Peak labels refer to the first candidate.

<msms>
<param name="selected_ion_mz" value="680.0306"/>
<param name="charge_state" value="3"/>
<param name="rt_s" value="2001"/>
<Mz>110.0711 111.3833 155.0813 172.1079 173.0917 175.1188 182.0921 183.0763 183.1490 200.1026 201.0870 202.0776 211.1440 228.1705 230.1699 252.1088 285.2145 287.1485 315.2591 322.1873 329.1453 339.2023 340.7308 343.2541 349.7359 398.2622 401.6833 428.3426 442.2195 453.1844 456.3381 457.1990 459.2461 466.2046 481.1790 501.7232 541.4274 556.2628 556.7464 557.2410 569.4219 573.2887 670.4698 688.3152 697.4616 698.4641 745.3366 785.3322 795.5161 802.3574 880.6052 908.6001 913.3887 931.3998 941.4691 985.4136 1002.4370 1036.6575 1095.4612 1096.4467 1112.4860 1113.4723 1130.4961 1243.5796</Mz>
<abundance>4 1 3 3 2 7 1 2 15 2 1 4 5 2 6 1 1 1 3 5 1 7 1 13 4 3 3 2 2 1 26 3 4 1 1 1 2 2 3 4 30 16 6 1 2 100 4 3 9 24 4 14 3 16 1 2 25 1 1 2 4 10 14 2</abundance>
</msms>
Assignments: 698.4641 b4, 569.4219 b3, 456.3381 b2, 1002.4370 y9, 802.3574 y7, 931.3998 y8, 573.2887 y4, 183.1490 int(PI-28), 908.6001 b6, 1130.4961 y10, 343.2541 b1, 1113.4723 y10-17, 795.5161 b5, 339.2023 int(PIQ), 175.1188 y1, 670.4698 a4, 230.1699 intact tag, 322.1873 y2, 211.1440 int(PI), 557.2410 y10-17^2, 745.3366 y6, 880.6052 a6, 459.2461 y3, 1112.4860 y10-18, 110.0711 Imm-H, 315.2591 a1, 556.7464 y10-18^2, 401.6833 y7^2, 913.3887 y8-18, 785.3322 y7-17, 172.1079 int(QA-28), 457.1990 y8-18^2, 985.4136 y9-17, 556.2628 y4-17, 200.1026 int(QA), 428.3426 a2, 442.2195 y3-17, 541.4274 a3, 1243.5796 y11, 173.0917 int(AE-28), 183.0763 int(AE-18), 1036.6575 b7, 201.0870 int(AE), 688.3152 y5, 466.2046 y8^2, 329.1453 int(QAE), 501.7232 y9^2, 287.1485 y4^2, 252.1088 int(NH)
Peptide: (tmt)-IIIEPIQAEGGDNHFR
Assignment confidence: 0.90
Error: -7.2 ppm | Share of listed intensity explained: 93% | Peptide ends: one end was not made by the enzyme | Order not fixed by the main ion series: none

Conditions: The sample under study is from Chryseobacterium sp. P567. Conditions of this sample: strain: WX1; material: cells; time: 24 h; medium: doxycycline degradation medium. The digest was prepared with trypsin. Instrument: Orbitrap Exploris 480 (fragmentation by HCD).